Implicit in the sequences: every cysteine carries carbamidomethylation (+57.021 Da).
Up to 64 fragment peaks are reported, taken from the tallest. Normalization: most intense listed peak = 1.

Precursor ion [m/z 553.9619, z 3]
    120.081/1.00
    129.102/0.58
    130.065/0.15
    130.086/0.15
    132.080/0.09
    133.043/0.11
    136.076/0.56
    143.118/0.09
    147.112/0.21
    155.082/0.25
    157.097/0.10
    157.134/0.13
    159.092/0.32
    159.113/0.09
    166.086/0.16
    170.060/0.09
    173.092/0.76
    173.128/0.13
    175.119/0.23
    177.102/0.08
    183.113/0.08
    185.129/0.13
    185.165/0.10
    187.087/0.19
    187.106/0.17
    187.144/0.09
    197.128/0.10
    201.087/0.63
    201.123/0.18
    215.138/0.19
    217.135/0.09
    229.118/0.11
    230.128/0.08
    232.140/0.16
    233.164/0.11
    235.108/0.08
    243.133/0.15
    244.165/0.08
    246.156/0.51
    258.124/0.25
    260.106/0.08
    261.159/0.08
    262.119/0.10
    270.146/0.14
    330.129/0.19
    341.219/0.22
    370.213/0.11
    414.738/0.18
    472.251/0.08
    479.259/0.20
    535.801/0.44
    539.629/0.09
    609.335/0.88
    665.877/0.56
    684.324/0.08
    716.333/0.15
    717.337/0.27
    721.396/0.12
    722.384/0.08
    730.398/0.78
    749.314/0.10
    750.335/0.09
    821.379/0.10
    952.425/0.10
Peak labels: 175.119 y1 +R | 246.156 y2 +A | 472.251 y4 +PE | 414.738 y7++ +SIR | 479.259 y8++ +E | 535.801 y9++ +L | 609.335 y10++ +F | 665.877 y11++ +L | 730.398 y12++ +E | 201.087 b2 +AE | 330.129 b3 +E | 721.396 y12-H2O++ | 173.092 a2 | 173.128 internal-SI-CO | 183.113 internal-SI-H2O | 201.123 internal-SI | 215.138 internal-EL-CO | 233.164 internal-LF-CO | 243.133 internal-EL | 261.159 internal-LF | 120.081 imm(F)
Peptide candidates: {"AEELFLESIRPEAR": "confident"}
Elemental formula: C73H118N20O24; Calculated monoisotopic mass: 1658.8628 Da; Mass error: +0.7 ppm; Share of listed intensity explained: 54%; Cleavages seen: 9 of 13; Protein's organism: Nematostella vectensis; Measured neutral mass: 1658.864 Da; Residues the ladder does not order: A1-E2, S8-R10, P11-E12

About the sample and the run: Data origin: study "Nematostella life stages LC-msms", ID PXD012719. The biological source of the sample is Nematostella vectensis. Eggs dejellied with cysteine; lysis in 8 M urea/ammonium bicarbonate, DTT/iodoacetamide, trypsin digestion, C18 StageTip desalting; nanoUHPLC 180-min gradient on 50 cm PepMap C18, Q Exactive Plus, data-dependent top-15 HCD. Cleaved with trypsin. Which fragmentation method? HCD.